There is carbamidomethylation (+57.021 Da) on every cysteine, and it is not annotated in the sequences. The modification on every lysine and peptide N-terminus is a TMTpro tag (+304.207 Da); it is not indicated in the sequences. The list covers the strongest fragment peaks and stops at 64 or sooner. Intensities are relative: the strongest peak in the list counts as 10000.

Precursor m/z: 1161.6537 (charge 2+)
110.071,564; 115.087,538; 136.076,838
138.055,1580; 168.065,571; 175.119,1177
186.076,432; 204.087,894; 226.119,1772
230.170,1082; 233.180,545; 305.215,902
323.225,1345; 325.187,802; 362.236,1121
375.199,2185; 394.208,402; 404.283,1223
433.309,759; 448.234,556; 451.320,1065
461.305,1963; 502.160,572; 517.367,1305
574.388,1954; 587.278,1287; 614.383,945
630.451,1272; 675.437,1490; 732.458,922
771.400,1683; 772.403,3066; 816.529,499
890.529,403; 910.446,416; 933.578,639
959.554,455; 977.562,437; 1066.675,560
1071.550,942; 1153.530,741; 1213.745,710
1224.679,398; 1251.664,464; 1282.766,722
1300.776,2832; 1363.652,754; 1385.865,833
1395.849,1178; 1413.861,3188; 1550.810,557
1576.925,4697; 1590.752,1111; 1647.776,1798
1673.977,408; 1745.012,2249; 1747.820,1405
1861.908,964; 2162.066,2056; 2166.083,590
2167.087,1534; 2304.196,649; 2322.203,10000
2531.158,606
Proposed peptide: VIIWTENGQSYIYK (confidence 90%)
Calculated monoisotopic mass: 2321.2917 Da | Matched intensity: 12% | Cleavages seen: 8 of 13 | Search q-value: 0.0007 | Protein match: WD repeat-containing protein 7 (Wdr7, Q9ERH3) | Protein positions: 271-284 | Order not fixed by the main ion series: T5-Q9, Y11-I12
Fragment assignments:
| m/z | ion |
|---|---|
| 517.367 | b2 |
| 630.451 | b3 |
| 404.283 | b1 |
| 451.320 | y1 |
| 614.383 | y2 |
| 305.215 | cleaved tag |
| 136.076 | imm. Y |
| 433.309 | y1-H2O |
| 816.529 | b4 |
| 959.554 | y5-H2O |
| 977.562 | y5 |
| 890.529 | y4 |
Probable co-eluting peptide: GVLTGPEYEALDALPDAER [z=2] - y1 175.119, y3 375.199, b2 461.305, b3 574.388, y5 587.278, b4 675.437, b5 732.458, y7 771.400

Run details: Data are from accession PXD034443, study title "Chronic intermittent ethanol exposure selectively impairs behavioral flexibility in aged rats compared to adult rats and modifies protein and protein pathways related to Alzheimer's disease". Sample from Rattus norvegicus. The sample: material: hippocampus; time: young adult (8 weeks old at start); tmt mix: ethanol gavage and water gavage rats; fraction: 13. The protein sample was treated with trypsin for digestion. The experiment used Q Exactive HF as its mass spectrometer.